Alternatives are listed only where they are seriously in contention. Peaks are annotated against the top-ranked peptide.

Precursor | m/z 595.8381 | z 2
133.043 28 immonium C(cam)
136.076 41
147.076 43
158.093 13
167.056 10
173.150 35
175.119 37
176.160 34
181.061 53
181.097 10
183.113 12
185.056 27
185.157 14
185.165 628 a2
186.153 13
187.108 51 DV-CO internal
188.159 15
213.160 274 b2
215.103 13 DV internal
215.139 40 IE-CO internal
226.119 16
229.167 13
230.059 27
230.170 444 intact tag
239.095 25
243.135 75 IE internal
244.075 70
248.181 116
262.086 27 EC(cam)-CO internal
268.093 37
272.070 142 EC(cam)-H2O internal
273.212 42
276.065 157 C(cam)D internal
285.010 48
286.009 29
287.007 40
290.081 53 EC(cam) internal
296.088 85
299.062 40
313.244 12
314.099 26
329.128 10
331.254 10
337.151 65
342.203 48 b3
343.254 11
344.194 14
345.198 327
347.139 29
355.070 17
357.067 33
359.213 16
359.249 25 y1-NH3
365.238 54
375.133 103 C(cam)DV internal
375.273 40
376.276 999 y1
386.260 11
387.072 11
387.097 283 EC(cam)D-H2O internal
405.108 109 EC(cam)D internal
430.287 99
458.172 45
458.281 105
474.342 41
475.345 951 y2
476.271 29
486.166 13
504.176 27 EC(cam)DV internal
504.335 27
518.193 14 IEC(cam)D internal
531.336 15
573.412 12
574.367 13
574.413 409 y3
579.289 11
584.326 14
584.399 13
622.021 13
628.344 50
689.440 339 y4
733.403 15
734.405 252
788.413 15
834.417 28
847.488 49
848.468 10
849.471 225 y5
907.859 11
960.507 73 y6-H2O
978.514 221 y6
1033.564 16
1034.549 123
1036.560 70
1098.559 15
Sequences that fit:
  VIEC(cam)DVVK(tmt) - 99%
PTMs: carbamidomethylation on C4 and a TMT 6/10/11-plex tag on K8
Elemental formula: C49[13C]4H92N11[15N]O16S
Intensity explained: 68%
Bond coverage: 6 of 7
Protein match: RNA-binding protein 14 (RBM14, Q96PK6)
Species: Homo sapiens

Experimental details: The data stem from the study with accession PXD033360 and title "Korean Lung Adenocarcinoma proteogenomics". The sample was obtained from Homo sapiens. Conditions of this sample: material: lung tissue; clinical group: never-smoker lung adenocarcinoma without EGFR or ALK alteration; extract: tryptic peptides, high-pH reversed-phase fraction, global proteome; fraction: 18. The protease here was trypsin. Instrument = Q Exactive; fragmentation = HCD.